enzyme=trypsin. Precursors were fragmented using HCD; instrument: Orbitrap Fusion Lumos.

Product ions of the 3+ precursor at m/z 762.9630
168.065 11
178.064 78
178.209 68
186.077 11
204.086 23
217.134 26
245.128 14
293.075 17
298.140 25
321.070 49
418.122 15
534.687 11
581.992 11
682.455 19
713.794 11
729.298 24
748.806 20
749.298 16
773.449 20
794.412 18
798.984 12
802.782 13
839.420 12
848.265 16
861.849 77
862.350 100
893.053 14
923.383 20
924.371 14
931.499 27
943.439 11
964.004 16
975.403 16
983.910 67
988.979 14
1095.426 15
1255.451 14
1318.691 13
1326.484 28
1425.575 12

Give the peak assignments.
[(293.075, "a2"), (298.140, "internal PEA"), (321.070, "b2"), (418.122, "b3"), (729.298, "y5"), (748.806, "y13²⁺"), (861.849, "y15²⁺"), (862.350, "y15²⁺ 13C"), (923.383, "y7"), (975.403, "y17-NH3²⁺"), (983.910, "y17²⁺"), (1095.426, "y9"), (1255.451, "y10"), (1326.484, "y11"), (1425.575, "y12")]

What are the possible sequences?
1. C(cam)C(cam)PFPEAVAC(cam)GDGHHC(cam)C(cam)PR | 99%

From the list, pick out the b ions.
b2 and b3.

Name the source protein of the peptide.
Progranulin (GRN, F7HAN1), residues 83 to 101; the same sequence is also encoded elsewhere (other genes: 1).